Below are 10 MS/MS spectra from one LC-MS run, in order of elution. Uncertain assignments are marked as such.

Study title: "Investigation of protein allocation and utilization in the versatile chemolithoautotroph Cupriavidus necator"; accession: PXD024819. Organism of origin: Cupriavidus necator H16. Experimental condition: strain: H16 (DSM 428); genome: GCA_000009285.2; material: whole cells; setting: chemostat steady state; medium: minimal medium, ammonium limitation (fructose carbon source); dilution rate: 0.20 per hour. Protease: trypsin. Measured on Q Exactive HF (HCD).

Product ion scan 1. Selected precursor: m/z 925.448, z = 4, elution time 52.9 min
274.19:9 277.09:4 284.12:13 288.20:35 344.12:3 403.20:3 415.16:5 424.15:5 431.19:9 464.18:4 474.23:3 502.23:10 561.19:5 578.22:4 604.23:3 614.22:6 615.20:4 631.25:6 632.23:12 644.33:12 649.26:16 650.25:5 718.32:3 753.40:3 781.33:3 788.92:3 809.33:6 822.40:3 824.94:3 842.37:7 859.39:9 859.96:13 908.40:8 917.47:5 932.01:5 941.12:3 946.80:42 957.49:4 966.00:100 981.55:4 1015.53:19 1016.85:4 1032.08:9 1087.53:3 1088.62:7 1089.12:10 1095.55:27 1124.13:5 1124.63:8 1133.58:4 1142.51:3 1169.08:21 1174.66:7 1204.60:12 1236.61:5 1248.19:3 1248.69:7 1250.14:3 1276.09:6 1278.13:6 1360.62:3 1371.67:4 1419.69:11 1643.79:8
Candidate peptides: {"SFNDNAPIPGEFAFC[Carbamidomethyl]VPDAAAHVALSNNRNPDLR as its M+2 isotope": "90%"}
Modifications: carbamidomethylation on C15; Chemical formula: C161H242N48O51S; Share of listed intensity explained: 72%; Backbone bonds with an ion: 15 of 33; Protein's organism: Cupriavidus necator
Fragment annotation: 966.00 y18²⁺, 946.80 y26³⁺, 288.20 y2, 1095.55 y20²⁺, 1169.08 y21²⁺, 1015.53 y19²⁺, 649.26 b6, 859.96 y16²⁺, 284.12 internal PGE, 632.23 b6-NH3, 1204.60 y22²⁺, 644.33 y18³⁺, 1419.69 y26²⁺, 502.23 internal PGEFA, 859.39 b8, 431.19 internal PGEF, 842.37 b8-NH3, 631.25 b6-H2O, 1278.13 y23²⁺, 561.19 b5-NH3, 415.16 internal NDNA, 917.47 y17²⁺, 957.49 y18-NH3²⁺, 578.22 b5, 1016.85 y28³⁺, 464.18 b4, 344.12 internal NDN, 1360.62 b13, 753.40 y13²⁺, 1142.51 b11, 788.92 y14²⁺

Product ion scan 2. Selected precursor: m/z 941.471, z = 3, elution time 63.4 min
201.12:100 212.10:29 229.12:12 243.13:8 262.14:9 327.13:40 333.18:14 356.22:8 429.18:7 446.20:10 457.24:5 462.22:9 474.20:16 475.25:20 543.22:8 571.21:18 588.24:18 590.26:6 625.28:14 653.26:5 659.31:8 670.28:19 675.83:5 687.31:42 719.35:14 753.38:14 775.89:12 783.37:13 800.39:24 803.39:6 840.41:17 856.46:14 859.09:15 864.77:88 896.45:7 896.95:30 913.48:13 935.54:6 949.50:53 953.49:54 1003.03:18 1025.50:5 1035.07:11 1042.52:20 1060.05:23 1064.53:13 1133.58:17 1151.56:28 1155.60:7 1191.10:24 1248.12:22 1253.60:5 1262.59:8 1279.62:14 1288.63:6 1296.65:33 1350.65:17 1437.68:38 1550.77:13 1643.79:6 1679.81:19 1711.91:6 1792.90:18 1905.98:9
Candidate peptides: {"DIPNDFNVIIEISAQSDPVKYEADK as its M+2 isotope": "99%"}
Modifications: none; Chemical formula: C125H194N30O44; Share of listed intensity explained: 79%; Backbone bonds with an ion: 21 of 24; Protein's organism: Cupriavidus necator
Fragment annotation: 201.12 a2, 864.77 y23³⁺, 953.49 y17²⁺, 949.50 y8, 687.31 internal PNDFNV, 327.13 internal PND, 1437.68 y13, 1296.65 y23²⁺, 896.95 y16²⁺, 212.10 internal PN, 1151.56 y10, 1191.10 y21²⁺, 1060.05 y19²⁺, 1248.12 y22²⁺, 475.25 y8²⁺, 1679.81 y15, 588.24 internal PNDFN, 1003.03 y18²⁺, 1792.90 y16, 1350.65 y12, 1133.58 y20²⁺, 840.41 y15²⁺, 474.20 internal PNDF, 753.38 y6, 333.18 y3, 625.28 y5, 1279.62 y11, 719.35 y13²⁺, 1550.77 y14, 1064.53 y9, 229.12 b2, 775.89 y14²⁺, 462.22 y4, 262.14 y2, 1905.98 y17, 1262.59 y11-NH3, 356.22 internal IIE, 243.13 internal IE, 1253.60 b11-NH3, 675.83 y12²⁺

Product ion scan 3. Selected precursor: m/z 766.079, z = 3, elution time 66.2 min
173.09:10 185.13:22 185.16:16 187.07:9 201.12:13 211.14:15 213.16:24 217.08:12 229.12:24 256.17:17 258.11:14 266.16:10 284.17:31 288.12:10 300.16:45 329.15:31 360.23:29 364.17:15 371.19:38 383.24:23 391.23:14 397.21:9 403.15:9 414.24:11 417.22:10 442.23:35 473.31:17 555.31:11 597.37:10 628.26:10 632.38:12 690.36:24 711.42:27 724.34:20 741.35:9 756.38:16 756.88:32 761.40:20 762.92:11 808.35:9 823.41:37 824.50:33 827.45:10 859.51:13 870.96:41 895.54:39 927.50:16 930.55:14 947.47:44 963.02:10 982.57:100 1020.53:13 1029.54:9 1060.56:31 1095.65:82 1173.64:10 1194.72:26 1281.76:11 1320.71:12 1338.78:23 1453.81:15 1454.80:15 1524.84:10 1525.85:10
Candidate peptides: {"AALDALSEADGSVLSALNTIVHK as its M+1 isotope": "99%"}
Modifications: none; Chemical formula: C99H167N27O35; Share of listed intensity explained: 65%; Backbone bonds with an ion: 18 of 22; Protein's organism: Cupriavidus necator
Fragment annotation: 982.57 y9, 1095.65 y10, 300.16 internal ALD, 870.96 y17²⁺, 895.54 y8, 371.19 b4, 442.23 b5, 824.50 y7, 284.17 y2, 711.42 y6, 1194.72 y11, 229.12 internal LD, 213.16 internal VL, 1338.78 y13, 383.24 y3, 185.13 internal AL, 256.17 b3, 927.50 y18²⁺, 185.16 internal VL-CO, 1454.80 y14 M+1, 1453.81 y14, 1020.53 y20²⁺, 201.12 internal LS, 217.08 internal SE, 632.38 y12-H2O²⁺, 414.24 a5, 555.31 b6, 1281.76 y12, 762.92 y15²⁺, 288.12 internal SEA, 1525.85 y15 M+1, 266.16 y2-H2O, 963.02 y19²⁺, 597.37 y5, 827.45 y16²⁺, 1524.84 y15, 187.07 internal DA, 403.15 internal SEAD

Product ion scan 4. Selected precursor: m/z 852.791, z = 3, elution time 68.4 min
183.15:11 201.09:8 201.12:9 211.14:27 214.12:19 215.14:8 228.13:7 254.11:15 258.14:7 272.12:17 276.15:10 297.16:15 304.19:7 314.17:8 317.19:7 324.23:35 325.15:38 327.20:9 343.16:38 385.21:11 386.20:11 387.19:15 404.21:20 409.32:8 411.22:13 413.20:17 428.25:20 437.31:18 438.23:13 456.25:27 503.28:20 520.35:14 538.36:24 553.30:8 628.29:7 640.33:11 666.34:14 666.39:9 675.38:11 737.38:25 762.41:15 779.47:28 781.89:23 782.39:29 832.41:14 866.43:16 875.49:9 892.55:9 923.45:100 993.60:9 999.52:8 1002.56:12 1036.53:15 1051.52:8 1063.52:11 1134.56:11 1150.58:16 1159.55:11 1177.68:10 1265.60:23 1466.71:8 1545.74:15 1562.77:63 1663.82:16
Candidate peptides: {"EAAALPLLLTPSLDNLGEAYVQEK as its M+1 isotope": "99%"}
Modifications: none; Chemical formula: C115H187N27O38; Share of listed intensity explained: 82%; Backbone bonds with an ion: 20 of 23; Protein's organism: Cupriavidus necator
Fragment annotation: 923.45 y8, 1562.77 y14, 343.16 b4, 325.15 b4-H2O, 324.23 internal LPL, 782.39 y14²⁺ M+1, 779.47 b8, 211.14 internal LP, 456.25 b5, 737.38 y6, 538.36 internal PLLLT, 1265.60 y11, 781.89 y14²⁺, 428.25 a5, 404.21 y3, 503.28 y4, 214.12 internal AAA, 437.31 internal LPLL, 413.20 internal PSLD, 272.12 b3, 1663.82 y15, 1150.58 y10, 866.43 y7, 1036.53 y9, 1545.74 y14-NH3, 254.11 b3-H2O, 387.19 y3-NH3, 832.41 y15²⁺, 666.34 y5, 438.23 b5-H2O, 640.33 internal PSLDNL, 386.20 y3-H2O, 183.15 internal LP-CO, 1177.68 b12, 276.15 y2, 892.55 b9, 666.39 b7, 327.20 internal AAAL, 993.60 b10, 201.12 internal SL, 201.09 b2, 215.14 internal LT, 553.30 b6, 258.14 y2-H2O, 228.13 internal NL

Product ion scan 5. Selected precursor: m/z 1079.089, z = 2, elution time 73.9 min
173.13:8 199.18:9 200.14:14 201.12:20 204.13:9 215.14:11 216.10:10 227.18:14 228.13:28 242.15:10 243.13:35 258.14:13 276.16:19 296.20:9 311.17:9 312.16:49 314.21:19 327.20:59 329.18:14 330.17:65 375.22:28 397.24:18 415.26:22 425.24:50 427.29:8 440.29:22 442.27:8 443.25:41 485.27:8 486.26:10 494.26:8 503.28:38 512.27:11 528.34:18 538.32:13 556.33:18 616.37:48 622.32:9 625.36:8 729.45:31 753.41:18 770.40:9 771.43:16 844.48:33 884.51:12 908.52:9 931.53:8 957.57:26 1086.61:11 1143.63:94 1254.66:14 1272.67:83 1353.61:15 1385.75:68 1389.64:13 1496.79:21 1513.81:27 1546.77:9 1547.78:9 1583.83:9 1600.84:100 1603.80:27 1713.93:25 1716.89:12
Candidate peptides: {"LESLLSQLEGEIDILQVEK as its M+1 isotope": "99%"}
Modifications: none; Chemical formula: C95H162N22O34; Share of listed intensity explained: 83%; Backbone bonds with an ion: 16 of 18; Protein's organism: Cupriavidus necator
Fragment annotation: 1600.84 y14, 1143.63 y10, 1272.67 y11, 1385.75 y12, 330.17 b3, 425.24 b4-H2O, 312.16 b3-H2O, 616.37 y5, 443.25 b4, 503.28 y4, 243.13 b2, 844.48 y7, 729.45 y6, 228.13 internal QV, 375.22 y3, 1513.81 y13, 957.57 y8, 1713.93 y15, 415.26 a4, 1496.79 y13-NH3, 201.12 internal SL, 276.16 y2, 314.21 internal SLL, 753.41 b7-H2O, 528.34 a5, 556.33 b5, 771.43 b7, 200.14 internal QV-CO, 329.18 internal LSQ, 227.18 internal LL, 1254.66 y11-H2O, 538.32 b5-H2O, 258.14 y2-H2O, 884.51 b8, 215.14 a2, 1086.61 y9, 242.15 internal QL, 486.26 y4-NH3, 216.10 internal SQ, 311.17 internal LSQ-H2O, 296.20 internal SLL-H2O, 1583.83 y14-NH3, 199.18 internal LL-CO, 485.27 y4-H2O, 625.36 b6-H2O, 442.27 internal LLSQ, 173.13 internal SL-CO

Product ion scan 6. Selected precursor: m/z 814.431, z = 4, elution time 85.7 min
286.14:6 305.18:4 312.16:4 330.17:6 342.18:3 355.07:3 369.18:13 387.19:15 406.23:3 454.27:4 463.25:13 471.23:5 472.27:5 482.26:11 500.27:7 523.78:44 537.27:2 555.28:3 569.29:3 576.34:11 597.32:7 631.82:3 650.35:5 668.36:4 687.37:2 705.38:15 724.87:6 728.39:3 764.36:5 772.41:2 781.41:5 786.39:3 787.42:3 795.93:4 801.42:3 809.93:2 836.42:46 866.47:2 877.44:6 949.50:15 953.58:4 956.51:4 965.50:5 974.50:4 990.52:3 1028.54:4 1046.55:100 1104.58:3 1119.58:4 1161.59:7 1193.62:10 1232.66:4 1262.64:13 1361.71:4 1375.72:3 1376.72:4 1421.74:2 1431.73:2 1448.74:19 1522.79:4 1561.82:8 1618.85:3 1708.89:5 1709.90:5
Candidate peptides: {"GLDTISVTGNILRDYLTDLFPIMELGTSAK as its M+1 isotope": "99%"}
Modifications: none; Chemical formula: C145H237N35O47S; Share of listed intensity explained: 75%; Backbone bonds with an ion: 19 of 29; Protein's organism: Cupriavidus necator
Fragment annotation: 1046.55 y10, 836.42 y8, 523.78 y10²⁺, 949.50 y9, 387.19 b4, 705.38 y7, 463.25 y5, 369.18 b4-H2O, 482.26 b5-H2O, 576.34 y6, 1193.62 y11, 500.27 b5, 597.32 y11²⁺, 330.17 internal LDT, 286.14 b3, 472.27 a5, 471.23 internal PIME, 965.50 b18-H2O²⁺, 974.50 b18²⁺, 1028.54 y28³⁺, 312.16 internal LDT-H2O, 1522.79 y14, 956.51 y26³⁺, 305.18 y3, 668.36 b7-H2O, 787.42 b8, 406.23 y4, 728.39 b14²⁺, 342.18 internal PIM, 1618.85 b15, 569.29 b6-H2O, 801.42 b15-NH3²⁺, 1104.58 b20²⁺, 687.37 y7-H2O, 1421.74 y13, 809.93 b15²⁺, 866.47 b16²⁺

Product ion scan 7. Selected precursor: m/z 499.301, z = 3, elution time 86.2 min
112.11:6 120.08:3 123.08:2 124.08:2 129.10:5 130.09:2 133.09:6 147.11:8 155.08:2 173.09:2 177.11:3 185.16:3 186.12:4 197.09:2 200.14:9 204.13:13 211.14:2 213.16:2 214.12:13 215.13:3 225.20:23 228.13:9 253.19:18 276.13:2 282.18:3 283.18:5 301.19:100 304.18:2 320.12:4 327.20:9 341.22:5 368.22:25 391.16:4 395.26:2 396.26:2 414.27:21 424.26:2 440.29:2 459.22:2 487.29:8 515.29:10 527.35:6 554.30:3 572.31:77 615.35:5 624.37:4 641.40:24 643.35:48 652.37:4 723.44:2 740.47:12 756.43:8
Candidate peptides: {"[Delta:H(2)C(2)]-LLDFGAIVNILPGK": "90%"}
Modifications: an acetaldehyde adduct on the N-terminus; Share of listed intensity explained: 94%; Backbone bonds with an ion: 12 of 13; Protein's organism: Cupriavidus necator
Fragment annotation: 301.19 y3, 572.31 b5, 643.35 b6, 368.22 b3, 641.40 y6, 225.20 a2, 414.27 y4, 253.19 b2, 214.12 internal VN, 204.13 y2, 740.47 y7, 515.29 b4, 327.20 internal IVN, 200.14 internal NI-CO, 228.13 internal NI, 487.29 a4, 756.43 b7, 147.11 y1, 112.11 a1, 527.35 y5, 341.22 internal NIL, 615.35 a6, 283.18 y3-H2O, 129.10 y1-H2O, 624.37 y6-NH3, 186.12 y2-H2O, 391.16 internal DFGA, 320.12 internal DFG, 554.30 b5-H2O, 185.16 internal IV-CO, 120.08 imm(F), 155.08 internal PG, 396.26 y4-H2O, 130.09 y1-NH3, 211.14 internal LP, 276.13 internal FGA, 213.16 internal IV, 440.29 internal IVNI, 723.44 y7-NH3

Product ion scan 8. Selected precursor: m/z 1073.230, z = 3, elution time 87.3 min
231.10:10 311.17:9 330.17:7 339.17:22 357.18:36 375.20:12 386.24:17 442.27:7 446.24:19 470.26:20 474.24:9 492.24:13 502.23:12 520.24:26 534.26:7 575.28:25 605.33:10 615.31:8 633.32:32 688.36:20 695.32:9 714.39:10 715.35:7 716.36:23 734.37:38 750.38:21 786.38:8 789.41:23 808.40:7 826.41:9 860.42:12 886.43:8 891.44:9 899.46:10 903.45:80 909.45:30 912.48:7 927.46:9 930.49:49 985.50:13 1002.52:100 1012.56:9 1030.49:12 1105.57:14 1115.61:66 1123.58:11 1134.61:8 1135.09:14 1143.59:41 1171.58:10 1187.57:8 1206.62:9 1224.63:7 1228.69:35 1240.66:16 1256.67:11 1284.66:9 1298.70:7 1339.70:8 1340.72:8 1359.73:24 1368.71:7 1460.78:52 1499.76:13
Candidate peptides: {"EVAGYITPVPGGVGPM[Oxidation]TITMLLVNTLEAAER as its M+2 isotope": "98%"}
Modifications: oxidation on M16; Chemical formula: C142H235N35O45S2; Share of listed intensity explained: 71%; Backbone bonds with an ion: 17 of 30; Protein's organism: Cupriavidus necator
Fragment annotation: 1002.52 y9, 903.45 y8, 1115.61 y10, 1460.78 y13, 930.49 b9, 1143.59 y22²⁺, 734.37 b7, 357.18 b4, 1228.69 y11, 633.32 b6, 520.24 b5, 575.28 y5, 1359.73 y12, 789.41 y7, 716.36 b7-H2O, 339.17 b4-H2O, 688.36 y6, 446.24 y4, 1240.66 b13, 1135.09 y22-NH3²⁺, 985.50 y9-NH3, 492.24 a5, 375.20 y3, 502.23 b5-H2O, 1123.58 b12-H2O, 605.33 a6, 311.17 internal VPGG, 615.31 b6-H2O, 886.43 y8-NH3, 1339.70 y26-H2O²⁺, 912.48 b9-H2O

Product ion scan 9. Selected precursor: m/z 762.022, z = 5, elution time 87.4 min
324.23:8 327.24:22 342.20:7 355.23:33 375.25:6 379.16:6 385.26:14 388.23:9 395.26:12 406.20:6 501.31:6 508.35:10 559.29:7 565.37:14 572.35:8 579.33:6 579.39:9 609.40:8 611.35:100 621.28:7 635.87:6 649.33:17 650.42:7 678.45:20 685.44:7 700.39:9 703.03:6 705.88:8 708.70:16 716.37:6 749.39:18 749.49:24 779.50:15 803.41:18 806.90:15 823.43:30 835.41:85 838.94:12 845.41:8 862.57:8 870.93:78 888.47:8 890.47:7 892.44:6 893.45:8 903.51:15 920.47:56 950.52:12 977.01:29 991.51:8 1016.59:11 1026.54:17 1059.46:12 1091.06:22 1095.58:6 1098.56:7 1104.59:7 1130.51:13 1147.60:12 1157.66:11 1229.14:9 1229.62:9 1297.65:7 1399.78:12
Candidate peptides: {"ALAVPLLALTGLSQYLEVLVAGDSIAQM[Oxidation]KPDPEPLR as its M+1 isotope": "98%"}
Modifications: oxidation on M28; Chemical formula: C172H286N42O52S; Share of listed intensity explained: 73%; Backbone bonds with an ion: 21 of 35
Fragment annotation: 611.35 y5, 835.41 y15²⁺, 870.93 y16²⁺, 920.47 y17²⁺, 355.23 b4, 823.43 y7, 977.01 y18²⁺, 749.49 b8, 1091.06 y20²⁺, 327.24 a4, 678.45 b7, 749.39 y13²⁺, 803.41 y15-CH4SO²⁺, 649.33 y11²⁺, 1026.54 y19²⁺, 806.90 y14²⁺, 565.37 b6, 385.26 y3, 838.94 y16-CH4SO²⁺, 1147.60 y21²⁺, 395.26 internal PLLA, 508.35 internal PLLAL, 1229.14 y22²⁺, 862.57 b9, 705.88 y12²⁺, 888.47 y17-CH4SO²⁺, 609.40 internal PLLALT, 324.23 internal PLL, 1297.65 y11, 342.20 internal LEV, 1098.56 y9, 379.16 internal SQY, 406.20 internal YLE

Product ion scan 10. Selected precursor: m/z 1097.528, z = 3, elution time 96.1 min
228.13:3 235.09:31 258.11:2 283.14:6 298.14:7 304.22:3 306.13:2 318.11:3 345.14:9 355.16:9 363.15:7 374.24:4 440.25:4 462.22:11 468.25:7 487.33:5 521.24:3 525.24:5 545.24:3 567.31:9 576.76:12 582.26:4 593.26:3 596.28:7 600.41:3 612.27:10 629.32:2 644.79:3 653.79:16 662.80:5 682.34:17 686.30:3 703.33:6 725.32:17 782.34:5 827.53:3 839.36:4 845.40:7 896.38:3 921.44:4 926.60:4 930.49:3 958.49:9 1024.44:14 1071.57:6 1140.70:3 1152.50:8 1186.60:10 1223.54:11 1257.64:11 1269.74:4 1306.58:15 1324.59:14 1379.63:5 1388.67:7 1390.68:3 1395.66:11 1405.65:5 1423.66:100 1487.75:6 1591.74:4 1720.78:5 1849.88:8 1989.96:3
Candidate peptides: {"QREQAEGGGQQATVPAEGLVDYLIDAMVGASE as its M+1 isotope": "60%"}
Fragment annotation: 1423.66 b14-NH3, 235.09 y2, 725.32 b6-NH3, 1324.59 b13-NH3, 1024.44 b10-NH3, 576.76 b11-NH3²⁺, 462.22 y5, 1223.54 b12-NH3, 612.27 b12-NH3²⁺, 345.14 y4-H2O, 567.31 internal PAEGLV, 355.16 internal PAEG, 1152.50 b11-NH3, 1849.88 y18, 468.25 internal PAEGL, 596.28 b5-NH3, 298.14 internal PAE, 363.15 y4, 782.34 b7-NH3, 525.24 b4-NH3, 662.80 b13-NH3²⁺, 1720.78 b17-NH3, 839.36 b8-NH3, 1591.74 b16-NH3, 521.24 b10²⁺, 318.11 internal DAM, 896.38 b9-NH3, 593.26 y6, 1989.96 b20-NH3, 228.13 internal VGA, 306.13 y3, 258.11 internal EQ